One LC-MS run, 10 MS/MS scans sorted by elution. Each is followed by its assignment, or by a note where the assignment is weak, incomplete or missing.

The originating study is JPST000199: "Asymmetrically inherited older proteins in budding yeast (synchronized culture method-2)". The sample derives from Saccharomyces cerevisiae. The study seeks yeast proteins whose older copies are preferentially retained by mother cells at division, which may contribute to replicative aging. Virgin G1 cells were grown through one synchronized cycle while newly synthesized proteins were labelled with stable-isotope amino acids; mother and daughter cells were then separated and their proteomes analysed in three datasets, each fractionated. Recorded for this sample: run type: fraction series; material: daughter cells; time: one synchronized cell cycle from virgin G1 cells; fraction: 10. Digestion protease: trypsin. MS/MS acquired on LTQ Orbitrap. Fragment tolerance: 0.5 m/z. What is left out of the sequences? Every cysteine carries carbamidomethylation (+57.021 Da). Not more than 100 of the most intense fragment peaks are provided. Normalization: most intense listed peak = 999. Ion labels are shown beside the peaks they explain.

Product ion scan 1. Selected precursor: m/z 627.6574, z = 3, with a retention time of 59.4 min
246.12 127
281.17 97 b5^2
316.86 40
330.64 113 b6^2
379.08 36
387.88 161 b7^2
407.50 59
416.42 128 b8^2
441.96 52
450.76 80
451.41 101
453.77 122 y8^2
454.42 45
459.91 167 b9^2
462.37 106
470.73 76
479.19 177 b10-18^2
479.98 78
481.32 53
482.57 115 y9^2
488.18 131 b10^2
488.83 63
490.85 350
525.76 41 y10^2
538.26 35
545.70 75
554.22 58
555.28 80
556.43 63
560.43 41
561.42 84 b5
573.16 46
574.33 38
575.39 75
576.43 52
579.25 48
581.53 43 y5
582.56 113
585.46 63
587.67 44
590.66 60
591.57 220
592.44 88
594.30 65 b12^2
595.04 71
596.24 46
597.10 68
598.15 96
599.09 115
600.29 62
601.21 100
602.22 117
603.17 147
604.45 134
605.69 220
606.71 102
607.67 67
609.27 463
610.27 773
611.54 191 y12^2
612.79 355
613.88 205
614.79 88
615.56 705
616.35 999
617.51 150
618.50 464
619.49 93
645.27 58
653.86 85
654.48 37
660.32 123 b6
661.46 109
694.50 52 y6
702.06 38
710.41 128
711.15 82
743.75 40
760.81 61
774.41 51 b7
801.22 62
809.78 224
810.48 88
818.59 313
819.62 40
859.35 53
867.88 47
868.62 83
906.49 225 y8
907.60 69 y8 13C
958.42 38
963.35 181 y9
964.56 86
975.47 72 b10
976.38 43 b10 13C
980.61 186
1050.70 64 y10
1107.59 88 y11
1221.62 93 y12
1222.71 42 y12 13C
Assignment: HSHQAVNGSGPDLITDVK[Label:13C(6)]
Reliability: almost certain
Theoretical neutral mass: 1879.9484 Da
Error: +1.1 ppm
From protein: Multiple RNA-binding domain-containing protein 1 (MRD1, Q06106)
Organism: Saccharomyces cerevisiae

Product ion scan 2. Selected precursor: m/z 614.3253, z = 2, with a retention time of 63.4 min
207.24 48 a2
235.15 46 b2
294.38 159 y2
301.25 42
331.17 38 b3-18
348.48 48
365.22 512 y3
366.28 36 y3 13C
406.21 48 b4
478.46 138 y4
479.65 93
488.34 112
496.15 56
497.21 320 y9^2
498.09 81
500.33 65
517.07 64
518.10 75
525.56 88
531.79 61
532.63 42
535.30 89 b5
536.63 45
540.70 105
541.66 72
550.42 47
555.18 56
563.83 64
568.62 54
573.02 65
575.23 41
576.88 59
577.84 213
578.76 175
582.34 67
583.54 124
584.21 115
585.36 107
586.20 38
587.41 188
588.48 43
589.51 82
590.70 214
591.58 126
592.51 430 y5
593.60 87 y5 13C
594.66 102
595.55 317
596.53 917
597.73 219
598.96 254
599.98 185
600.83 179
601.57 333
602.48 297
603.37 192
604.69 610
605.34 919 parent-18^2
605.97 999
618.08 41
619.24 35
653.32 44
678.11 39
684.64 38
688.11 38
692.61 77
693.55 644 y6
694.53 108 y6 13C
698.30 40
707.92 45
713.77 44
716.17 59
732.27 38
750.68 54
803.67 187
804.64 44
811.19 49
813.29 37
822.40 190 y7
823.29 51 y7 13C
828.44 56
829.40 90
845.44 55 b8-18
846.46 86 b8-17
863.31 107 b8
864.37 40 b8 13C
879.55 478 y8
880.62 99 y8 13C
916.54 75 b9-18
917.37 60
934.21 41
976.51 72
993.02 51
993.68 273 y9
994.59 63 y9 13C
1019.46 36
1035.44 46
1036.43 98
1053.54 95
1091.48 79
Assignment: FSNGETNIALR[Label:13C(6)]
Reliability: almost certain
Theoretical neutral mass: 1226.6351 Da
Error: +0.8 ppm
From protein: Ribose-phosphate pyrophosphokinase 5 (PRS5, Q12265)
Organism: Saccharomyces cerevisiae

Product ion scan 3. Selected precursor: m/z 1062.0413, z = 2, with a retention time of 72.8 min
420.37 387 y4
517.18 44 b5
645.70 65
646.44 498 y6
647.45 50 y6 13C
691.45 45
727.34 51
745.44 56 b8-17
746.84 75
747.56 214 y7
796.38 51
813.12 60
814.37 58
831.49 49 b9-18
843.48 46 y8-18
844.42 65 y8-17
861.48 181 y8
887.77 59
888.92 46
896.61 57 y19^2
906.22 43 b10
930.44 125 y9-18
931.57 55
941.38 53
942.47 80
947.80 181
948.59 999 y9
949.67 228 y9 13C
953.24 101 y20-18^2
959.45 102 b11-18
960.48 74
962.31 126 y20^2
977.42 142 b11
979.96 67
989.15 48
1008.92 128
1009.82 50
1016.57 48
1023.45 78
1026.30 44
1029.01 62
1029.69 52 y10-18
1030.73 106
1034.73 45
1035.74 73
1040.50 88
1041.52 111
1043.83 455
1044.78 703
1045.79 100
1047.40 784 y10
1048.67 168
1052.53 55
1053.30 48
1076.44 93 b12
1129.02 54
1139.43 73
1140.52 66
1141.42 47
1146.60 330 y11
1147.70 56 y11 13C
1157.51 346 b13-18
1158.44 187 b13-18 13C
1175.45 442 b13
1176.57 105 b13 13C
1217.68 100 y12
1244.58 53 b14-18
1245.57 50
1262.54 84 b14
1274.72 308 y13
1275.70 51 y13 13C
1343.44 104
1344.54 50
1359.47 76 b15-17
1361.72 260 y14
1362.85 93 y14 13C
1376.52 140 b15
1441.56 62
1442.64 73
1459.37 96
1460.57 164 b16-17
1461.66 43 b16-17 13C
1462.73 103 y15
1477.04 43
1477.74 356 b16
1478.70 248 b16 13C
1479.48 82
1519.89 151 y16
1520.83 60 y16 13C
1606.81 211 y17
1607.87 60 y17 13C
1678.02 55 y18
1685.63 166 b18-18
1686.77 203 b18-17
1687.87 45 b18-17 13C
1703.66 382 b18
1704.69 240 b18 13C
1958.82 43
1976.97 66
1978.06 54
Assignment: SIMNASGTSGAVVSNTPEPGLK[Label:13C(6)]
Reliability: almost certain
Theoretical neutral mass: 2122.0672 Da
Error: +0.4 ppm
From protein: Phosphopantothenoylcysteine decarboxylase subunit VHS3 (VHS3, Q08438)
Organism: Saccharomyces cerevisiae

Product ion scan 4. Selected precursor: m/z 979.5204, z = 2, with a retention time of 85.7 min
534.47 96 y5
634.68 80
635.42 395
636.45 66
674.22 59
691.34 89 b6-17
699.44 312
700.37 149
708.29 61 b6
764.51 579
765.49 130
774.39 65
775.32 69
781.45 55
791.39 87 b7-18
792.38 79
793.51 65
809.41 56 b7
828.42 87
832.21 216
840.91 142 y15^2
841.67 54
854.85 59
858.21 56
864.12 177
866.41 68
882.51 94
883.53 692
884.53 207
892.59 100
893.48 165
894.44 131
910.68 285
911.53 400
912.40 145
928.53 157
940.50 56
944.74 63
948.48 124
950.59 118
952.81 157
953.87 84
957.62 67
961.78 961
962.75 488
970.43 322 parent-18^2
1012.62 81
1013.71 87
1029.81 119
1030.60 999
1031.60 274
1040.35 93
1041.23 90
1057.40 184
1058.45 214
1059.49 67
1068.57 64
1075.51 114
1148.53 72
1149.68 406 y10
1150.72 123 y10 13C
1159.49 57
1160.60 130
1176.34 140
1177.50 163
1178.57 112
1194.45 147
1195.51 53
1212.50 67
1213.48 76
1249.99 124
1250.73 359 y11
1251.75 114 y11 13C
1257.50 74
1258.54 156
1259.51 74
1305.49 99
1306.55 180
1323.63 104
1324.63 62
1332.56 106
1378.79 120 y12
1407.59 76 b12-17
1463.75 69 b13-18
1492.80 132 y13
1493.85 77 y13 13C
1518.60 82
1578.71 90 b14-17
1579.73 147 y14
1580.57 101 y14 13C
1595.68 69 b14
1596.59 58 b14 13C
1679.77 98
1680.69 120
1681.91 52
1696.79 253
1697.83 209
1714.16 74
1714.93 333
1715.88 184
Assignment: YNTSNQTLFLEIGNLPK[Label:13C(6)]
Reliability: more likely than not

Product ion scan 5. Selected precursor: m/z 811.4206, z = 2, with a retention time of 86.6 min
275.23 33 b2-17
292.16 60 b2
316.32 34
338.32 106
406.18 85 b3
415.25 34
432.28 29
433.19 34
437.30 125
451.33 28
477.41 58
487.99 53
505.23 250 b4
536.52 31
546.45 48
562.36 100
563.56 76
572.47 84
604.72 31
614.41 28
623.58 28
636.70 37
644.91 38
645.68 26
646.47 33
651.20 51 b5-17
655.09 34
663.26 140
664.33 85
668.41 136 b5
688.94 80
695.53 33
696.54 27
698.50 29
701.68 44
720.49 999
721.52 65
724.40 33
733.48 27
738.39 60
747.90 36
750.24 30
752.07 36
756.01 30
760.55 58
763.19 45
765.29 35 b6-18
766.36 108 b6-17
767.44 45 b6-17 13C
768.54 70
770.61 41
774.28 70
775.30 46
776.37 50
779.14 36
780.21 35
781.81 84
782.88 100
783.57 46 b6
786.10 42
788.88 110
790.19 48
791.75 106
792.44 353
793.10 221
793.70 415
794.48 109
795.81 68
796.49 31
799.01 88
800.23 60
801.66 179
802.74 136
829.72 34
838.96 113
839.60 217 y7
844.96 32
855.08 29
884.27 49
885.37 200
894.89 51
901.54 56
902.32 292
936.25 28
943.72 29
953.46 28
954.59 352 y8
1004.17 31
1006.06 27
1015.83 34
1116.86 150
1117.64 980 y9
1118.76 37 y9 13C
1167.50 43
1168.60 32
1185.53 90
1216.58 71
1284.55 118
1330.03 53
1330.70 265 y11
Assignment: YQNVYDLPSVVYR[Label:13C(6)]
Reliability: about even

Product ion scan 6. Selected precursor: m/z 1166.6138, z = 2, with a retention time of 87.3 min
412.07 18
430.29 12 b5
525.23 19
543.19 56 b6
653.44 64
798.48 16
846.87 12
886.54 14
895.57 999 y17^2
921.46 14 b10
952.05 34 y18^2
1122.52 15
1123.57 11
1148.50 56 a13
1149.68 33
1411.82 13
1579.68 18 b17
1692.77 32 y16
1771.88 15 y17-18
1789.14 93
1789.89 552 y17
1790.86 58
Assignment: SSAIAIPPPSPASSTNTPNLFEK[Label:13C(6)]
Reliability: highly likely
Theoretical neutral mass: 2331.2054 Da
Error: +3.3 ppm
From protein: Protein SDS24 (SDS24, P38314)
Organism: Saccharomyces cerevisiae

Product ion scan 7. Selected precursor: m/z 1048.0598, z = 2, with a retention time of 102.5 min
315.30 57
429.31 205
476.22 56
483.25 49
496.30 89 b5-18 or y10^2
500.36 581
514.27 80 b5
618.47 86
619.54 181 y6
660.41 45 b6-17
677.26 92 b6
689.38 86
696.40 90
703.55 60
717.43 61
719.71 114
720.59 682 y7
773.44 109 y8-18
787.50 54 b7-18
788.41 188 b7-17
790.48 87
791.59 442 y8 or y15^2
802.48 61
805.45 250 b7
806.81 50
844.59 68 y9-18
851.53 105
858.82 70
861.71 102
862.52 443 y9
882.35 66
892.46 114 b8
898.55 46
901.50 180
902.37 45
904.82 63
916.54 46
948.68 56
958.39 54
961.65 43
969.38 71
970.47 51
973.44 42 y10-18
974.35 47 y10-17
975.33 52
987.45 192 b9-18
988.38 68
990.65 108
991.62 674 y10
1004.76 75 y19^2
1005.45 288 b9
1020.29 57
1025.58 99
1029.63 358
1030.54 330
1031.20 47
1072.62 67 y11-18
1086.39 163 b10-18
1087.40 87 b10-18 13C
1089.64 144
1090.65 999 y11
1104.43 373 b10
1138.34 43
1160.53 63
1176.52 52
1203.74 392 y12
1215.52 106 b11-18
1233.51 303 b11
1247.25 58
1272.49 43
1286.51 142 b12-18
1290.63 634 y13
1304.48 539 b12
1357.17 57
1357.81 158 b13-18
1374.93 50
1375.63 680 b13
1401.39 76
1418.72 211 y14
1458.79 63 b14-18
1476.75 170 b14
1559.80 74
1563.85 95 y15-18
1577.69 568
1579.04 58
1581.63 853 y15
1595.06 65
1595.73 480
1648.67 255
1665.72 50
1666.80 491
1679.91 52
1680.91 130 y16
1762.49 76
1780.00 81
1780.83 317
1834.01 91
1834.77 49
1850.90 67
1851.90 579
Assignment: SQAQVYQSIVEAATLANAPK[Label:13C(6)]
Reliability: almost certain
Theoretical neutral mass: 2094.1053 Da
Error: -0.1 ppm
From protein: General negative regulator of transcription subunit 1 (CDC39, P25655)
Organism: Saccharomyces cerevisiae

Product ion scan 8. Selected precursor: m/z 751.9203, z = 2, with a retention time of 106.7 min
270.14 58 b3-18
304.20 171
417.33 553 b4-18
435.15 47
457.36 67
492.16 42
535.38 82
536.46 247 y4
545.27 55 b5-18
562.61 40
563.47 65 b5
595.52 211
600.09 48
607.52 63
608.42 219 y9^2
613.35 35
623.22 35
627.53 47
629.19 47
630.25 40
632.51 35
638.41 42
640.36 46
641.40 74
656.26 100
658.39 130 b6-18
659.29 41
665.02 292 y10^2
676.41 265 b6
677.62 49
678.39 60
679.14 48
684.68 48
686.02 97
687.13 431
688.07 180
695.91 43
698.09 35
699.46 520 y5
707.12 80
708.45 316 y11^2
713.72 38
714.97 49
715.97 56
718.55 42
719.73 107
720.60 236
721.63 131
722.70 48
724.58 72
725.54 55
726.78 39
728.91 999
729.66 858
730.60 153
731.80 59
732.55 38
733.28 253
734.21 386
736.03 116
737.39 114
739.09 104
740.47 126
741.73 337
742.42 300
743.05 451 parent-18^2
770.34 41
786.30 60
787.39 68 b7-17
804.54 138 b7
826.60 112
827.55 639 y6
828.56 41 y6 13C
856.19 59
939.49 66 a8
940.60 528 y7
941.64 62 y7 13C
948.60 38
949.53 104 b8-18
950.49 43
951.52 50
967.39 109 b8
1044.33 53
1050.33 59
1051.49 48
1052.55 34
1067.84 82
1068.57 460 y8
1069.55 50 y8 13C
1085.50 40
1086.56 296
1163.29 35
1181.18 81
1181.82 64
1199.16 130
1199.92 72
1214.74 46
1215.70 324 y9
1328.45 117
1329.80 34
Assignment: SSIFQIQYLIER[Label:13C(6)]
Reliability: almost certain
Theoretical neutral mass: 1501.8236 Da
Error: +1.6 ppm
From protein: Chromatin structure-remodeling complex protein RSC3 (RSC3, Q06639)
Organism: Saccharomyces cerevisiae

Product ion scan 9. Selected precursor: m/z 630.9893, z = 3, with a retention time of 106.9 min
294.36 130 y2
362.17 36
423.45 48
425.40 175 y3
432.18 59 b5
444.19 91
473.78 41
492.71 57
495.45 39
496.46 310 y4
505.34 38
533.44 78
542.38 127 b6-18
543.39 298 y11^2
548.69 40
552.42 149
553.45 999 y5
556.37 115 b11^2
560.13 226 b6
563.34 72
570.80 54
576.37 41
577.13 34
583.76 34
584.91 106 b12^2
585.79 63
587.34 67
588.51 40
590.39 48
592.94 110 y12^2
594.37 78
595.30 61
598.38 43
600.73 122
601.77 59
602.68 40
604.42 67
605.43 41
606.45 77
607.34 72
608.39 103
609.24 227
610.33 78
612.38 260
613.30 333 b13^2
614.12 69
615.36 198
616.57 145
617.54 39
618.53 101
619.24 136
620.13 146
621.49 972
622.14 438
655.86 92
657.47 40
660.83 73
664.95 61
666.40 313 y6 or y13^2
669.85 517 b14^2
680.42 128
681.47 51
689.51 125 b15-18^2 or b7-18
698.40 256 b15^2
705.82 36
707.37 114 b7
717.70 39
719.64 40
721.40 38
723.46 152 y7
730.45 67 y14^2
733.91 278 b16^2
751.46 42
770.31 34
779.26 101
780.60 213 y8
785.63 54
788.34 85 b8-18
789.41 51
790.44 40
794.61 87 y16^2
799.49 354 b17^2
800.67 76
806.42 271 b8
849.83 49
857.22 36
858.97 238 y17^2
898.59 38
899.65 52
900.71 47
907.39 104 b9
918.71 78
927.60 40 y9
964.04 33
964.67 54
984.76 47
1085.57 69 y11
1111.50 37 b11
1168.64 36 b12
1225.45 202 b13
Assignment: SSEGAQFVTGFGGIGAMLR[Label:13C(6)]
Reliability: almost certain
Theoretical neutral mass: 1889.9401 Da
Error: +3.1 ppm
From protein: Eukaryotic peptide chain release factor subunit 1 (SUP45, P12385)
Organism: Saccharomyces cerevisiae

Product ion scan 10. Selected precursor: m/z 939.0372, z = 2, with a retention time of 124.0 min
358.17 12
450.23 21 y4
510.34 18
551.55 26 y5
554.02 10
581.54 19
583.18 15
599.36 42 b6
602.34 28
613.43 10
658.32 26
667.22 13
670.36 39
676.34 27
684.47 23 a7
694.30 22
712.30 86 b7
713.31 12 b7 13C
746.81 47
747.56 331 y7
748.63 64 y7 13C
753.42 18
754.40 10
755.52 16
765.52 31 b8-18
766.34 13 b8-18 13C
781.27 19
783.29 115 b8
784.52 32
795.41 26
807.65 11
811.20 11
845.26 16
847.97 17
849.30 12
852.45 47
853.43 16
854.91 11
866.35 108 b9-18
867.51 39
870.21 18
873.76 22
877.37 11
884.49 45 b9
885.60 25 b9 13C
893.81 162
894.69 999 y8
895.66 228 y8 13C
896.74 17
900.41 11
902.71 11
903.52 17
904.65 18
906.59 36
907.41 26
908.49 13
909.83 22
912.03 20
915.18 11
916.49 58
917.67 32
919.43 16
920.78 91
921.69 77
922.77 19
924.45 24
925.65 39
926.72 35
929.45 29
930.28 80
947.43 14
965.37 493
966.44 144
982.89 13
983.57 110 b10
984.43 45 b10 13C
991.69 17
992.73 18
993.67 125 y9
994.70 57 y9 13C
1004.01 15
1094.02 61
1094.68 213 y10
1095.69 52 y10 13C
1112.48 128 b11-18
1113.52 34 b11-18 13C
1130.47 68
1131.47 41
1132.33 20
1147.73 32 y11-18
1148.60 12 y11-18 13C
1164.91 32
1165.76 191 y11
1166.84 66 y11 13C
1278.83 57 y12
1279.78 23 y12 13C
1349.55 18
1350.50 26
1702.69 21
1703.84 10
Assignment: IGPMEAIATVFPVTGLVR[Label:13C(6)]
Reliability: almost certain
Theoretical neutral mass: 1876.0588 Da
Error: +0.6 ppm
From protein: 5'-3' exoribonuclease 1 (XRN1, P22147)
Organism: Saccharomyces cerevisiae